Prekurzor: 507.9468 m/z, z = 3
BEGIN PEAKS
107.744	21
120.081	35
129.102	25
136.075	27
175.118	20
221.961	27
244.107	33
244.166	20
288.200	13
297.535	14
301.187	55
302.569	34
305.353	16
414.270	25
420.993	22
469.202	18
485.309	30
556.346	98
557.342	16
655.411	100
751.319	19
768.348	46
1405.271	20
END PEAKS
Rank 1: NPEQLDAVVAALGPK
Confidence: 99%
Mods: none; Calculated monoisotopic mass: 1520.8199 Da; Error: -0.8 ppm; Backbone bonds with an ion: 8 of 14; Taxon: Aspergillus brasiliensis; Observed mass: 1520.819 Da
Ions assigned:
244.166 → y2 +PK
301.187 → y3 +G
414.270 → y4 +L
485.309 → y5 +A
556.346 → y6 +A
655.411 → y7 +V
469.202 → b4
768.348 → b7 +LDA
129.102 → y1-H2O
751.319 → b7-NH3

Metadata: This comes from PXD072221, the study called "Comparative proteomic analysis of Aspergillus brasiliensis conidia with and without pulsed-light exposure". Sample: Aspergillus brasiliensis CBS 101740. The peptides come from proteins digested with trypsin. The mass spectrometer used for acquisition was Q Exactive HF.